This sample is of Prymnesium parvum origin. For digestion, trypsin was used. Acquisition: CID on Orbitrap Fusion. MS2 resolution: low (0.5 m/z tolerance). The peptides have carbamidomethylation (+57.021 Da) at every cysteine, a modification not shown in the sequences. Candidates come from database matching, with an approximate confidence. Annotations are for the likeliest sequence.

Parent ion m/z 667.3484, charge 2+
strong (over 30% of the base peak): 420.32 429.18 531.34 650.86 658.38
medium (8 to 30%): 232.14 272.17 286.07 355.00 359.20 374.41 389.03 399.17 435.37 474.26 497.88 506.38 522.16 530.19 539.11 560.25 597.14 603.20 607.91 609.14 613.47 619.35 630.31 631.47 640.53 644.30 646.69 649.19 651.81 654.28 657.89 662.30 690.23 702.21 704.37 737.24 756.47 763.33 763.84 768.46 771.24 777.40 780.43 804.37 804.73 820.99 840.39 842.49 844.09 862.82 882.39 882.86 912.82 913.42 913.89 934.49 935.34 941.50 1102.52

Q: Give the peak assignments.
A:
232.14  y2 +GR
474.26  y4 +EI
531.34  y5 +G
644.30  y6 +L
804.37  y7 +C
935.34  y8 +M
560.25  y10++ +AL
286.07  b3 +TLA
399.17  b4 +L
530.19  b5 +M
690.23  b6 +C
1102.52  b10
842.49  b8-H2O
658.38  prec-H2O++

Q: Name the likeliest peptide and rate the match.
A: TLALMCLGEIGR
Confidence: 99%

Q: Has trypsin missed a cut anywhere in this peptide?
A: No site was missed.

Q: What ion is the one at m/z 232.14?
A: The m/z 232.14 peak is y2, meaning the last 2 residues (GR), charge 1+.